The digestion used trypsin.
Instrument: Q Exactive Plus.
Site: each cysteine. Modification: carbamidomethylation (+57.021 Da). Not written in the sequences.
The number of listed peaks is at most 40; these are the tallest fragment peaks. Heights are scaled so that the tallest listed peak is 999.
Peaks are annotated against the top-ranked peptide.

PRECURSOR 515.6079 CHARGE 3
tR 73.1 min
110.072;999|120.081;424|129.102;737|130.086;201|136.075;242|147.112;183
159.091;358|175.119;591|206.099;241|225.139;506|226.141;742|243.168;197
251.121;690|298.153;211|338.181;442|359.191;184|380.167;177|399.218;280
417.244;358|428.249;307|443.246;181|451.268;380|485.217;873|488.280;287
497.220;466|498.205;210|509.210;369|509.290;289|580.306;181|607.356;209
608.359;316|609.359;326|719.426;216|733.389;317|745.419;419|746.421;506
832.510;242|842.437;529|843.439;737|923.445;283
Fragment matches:
- 147.112: y1+
- 719.426: y6+
- 832.510: y7+
- 338.181: b3+
- 485.217: b4+
- 129.102: y1-H2O+
- 130.086: y1-NH3+
- 110.072: H immonium
Top candidate: HSLM(+15.99)PMLETLKTK
Chance of being right: 0.85
Could also be: -
Precursor mass error: -5.4 ppm | Share of listed intensity explained: 25% | Backbone bonds with an ion: 5 of 12